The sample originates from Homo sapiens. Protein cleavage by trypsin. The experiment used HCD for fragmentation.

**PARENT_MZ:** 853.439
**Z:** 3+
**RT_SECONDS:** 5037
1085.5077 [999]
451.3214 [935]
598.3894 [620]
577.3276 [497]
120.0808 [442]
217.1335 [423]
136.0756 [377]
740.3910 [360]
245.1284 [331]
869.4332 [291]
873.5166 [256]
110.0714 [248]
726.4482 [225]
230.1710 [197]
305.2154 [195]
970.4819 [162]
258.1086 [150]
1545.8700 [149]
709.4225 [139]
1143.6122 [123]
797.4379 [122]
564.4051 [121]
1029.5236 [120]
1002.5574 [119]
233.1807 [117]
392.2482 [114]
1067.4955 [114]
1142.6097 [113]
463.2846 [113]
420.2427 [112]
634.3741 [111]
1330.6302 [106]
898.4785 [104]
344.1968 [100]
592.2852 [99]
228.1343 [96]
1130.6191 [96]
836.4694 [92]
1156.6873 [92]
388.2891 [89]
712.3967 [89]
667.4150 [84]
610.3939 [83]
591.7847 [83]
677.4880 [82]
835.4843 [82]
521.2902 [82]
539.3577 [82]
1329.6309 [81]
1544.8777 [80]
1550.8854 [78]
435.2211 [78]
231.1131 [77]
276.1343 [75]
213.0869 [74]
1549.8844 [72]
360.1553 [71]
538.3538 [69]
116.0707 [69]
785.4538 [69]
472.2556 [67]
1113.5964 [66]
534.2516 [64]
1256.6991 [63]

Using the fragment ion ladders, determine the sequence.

The neutral mass calculated from the precursor m/z 853.439 and charge 3+ is 2557.295 Da.

Reading from the C-terminal end, the y series starts at water plus a proton (19.018):
y1 451.3214: +432.3036 = K(+304.21)
y2 598.3894: +147.0680 = F
y3 726.4482: +128.0588 = Q
y4 873.5166: +147.0684 = F
y5 1002.5574: +129.0408 = E
y6 1130.6191: +128.0617 = Q
Gap from the last y ion to MH+: 1427.68 = a gap of unknown composition

b ions read from the N-terminal end; the starting point is a proton (1.007):
b1 392.2482: +391.2409 = S with the terminal +304.21
b2 463.2846: +71.0364 = A
b3 577.3276: +114.0430 = N
b4 740.3910: +163.0634 = Y
b5 869.4332: +129.0422 = E
b6 970.4819: +101.0487 = T
b7 1085.5077: +115.0258 = D
b9 1329.6309: +244.1232 = a gap consistent with F + P, or L/I + M

Joining the ladders at b 1329.6309 and y 1130.6191: 99.06 = V

What the steps support is (+304.21)-SANYETD(244.1232 Da)VQEFQFK(+304.21); they leave the rest open.

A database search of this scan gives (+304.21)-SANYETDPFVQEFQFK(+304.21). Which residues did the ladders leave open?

PF weighs 244.121, for the gap of 244.1232.
Whole peptide: calculated 2557.299 Da, measured 2557.295.

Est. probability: 99%
Fragment assignments:
451.3214 y1
598.3894 y2
726.4482 y3
873.5166 y4
1002.5574 y5
1130.6191 y6
392.2482 b1
463.2846 b2
577.3276 b3
740.3910 b4
869.4332 b5
970.4819 b6
1085.5077 b7
1329.6309 b9
709.4225 y3-NH3
1113.5964 y6-NH3
1067.4955 b7-H2O
712.3967 a4
213.0869 int. DP
217.1335 int. PF-CO
228.1343 int. VQ
245.1284 int. PF
258.1086 int. QE
276.1343 int. FQ
344.1968 int. PFV
360.1553 int. DPF
472.2556 int. PFVQ
120.0808 F immonium
136.0756 Y immonium
305.2154 whole tag
1330.6302 b9+i